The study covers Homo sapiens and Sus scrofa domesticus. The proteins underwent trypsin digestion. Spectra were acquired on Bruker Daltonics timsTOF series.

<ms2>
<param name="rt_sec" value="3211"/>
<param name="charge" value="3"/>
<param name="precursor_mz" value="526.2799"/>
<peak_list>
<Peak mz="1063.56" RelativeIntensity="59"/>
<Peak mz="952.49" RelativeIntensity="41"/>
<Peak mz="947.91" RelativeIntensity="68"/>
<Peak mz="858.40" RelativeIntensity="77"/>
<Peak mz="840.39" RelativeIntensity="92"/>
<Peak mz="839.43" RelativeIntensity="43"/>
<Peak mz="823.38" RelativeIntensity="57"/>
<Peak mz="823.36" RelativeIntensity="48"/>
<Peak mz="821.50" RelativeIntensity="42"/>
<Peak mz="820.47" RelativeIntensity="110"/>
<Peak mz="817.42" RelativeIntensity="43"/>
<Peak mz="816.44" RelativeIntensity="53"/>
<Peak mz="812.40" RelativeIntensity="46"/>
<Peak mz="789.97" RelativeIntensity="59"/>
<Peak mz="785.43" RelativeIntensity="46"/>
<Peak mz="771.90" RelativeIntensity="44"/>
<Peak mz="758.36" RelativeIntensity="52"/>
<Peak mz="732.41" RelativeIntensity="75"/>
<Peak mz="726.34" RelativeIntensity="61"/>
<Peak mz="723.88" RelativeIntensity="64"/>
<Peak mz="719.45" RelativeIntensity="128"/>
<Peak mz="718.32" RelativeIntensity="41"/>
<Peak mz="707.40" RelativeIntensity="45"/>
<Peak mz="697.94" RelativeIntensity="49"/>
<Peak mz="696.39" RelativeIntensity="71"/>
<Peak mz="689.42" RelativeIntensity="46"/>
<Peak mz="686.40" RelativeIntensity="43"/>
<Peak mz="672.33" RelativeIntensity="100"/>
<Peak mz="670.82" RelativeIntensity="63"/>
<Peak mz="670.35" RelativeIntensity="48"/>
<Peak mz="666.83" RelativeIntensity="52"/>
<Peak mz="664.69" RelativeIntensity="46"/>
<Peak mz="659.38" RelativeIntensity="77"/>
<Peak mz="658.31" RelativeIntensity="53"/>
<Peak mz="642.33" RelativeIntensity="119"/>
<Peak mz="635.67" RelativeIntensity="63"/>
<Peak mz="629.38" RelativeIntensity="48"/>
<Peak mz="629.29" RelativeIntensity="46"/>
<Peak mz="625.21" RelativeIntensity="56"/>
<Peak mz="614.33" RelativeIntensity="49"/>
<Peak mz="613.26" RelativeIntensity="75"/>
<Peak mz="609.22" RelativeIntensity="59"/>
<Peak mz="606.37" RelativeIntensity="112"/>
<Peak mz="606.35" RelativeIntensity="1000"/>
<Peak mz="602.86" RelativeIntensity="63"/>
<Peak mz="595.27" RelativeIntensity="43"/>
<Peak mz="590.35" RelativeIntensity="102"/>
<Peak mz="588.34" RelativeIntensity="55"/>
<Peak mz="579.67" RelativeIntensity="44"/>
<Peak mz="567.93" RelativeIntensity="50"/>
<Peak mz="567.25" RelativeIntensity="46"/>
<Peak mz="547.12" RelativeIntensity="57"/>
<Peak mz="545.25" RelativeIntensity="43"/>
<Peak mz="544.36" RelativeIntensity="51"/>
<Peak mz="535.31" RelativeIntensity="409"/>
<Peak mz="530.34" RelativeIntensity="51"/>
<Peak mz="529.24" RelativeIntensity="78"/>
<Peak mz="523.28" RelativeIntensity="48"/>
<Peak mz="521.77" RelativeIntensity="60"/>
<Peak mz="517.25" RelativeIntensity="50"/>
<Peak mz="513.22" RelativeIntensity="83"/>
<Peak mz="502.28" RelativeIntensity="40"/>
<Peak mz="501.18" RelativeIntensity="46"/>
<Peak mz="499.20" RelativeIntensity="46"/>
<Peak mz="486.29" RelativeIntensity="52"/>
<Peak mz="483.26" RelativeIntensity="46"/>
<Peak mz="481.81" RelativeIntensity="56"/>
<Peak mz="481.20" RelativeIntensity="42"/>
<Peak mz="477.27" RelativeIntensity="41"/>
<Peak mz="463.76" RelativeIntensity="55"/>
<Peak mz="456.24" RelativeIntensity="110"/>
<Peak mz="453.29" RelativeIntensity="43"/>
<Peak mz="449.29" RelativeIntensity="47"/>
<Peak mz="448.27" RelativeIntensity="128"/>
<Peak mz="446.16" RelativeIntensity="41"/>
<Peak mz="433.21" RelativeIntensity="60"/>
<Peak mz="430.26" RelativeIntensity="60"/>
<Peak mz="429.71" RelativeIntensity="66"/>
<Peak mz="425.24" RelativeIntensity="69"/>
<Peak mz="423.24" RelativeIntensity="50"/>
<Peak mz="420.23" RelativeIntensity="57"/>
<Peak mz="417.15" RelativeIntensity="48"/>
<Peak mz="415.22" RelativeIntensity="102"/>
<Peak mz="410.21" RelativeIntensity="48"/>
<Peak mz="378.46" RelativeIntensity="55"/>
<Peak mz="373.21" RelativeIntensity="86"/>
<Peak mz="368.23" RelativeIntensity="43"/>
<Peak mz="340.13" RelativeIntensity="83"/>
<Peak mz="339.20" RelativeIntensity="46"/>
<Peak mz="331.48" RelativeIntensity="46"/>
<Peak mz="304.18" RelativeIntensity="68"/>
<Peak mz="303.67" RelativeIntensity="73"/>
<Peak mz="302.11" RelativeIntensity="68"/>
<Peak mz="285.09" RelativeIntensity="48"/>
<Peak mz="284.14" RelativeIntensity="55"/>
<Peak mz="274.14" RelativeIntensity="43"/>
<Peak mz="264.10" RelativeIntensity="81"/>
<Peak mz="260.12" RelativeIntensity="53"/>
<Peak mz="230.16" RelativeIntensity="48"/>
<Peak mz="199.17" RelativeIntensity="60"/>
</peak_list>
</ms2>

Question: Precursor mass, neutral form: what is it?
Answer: M = (m/z − 1.00728) × 3 = 1575.818 Da.

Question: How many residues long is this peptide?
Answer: Residue count: 14.

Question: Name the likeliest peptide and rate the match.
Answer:
#1 LLDNWDTLASTLSK [99%]

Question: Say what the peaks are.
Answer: y4 at 448.27; y5 at 535.31; y6 at 606.35; y6 2+ at 303.67; y8 at 820.47; b4 at 456.24; b5 at 642.33; b7 at 858.40; y4-H2O at 430.26; y6-H2O at 588.34; y12-H2O 2+ at 666.83; b7-H2O at 840.39; a5 at 614.33; int(AST) at 260.12; int(TLAS) at 373.21; int(LDNW) at 529.24

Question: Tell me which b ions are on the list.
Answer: b4, b5 and b7.

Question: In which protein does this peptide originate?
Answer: Apolipoprotein A-I (APOA1, P15497, Bos taurus), residues 69 to 82.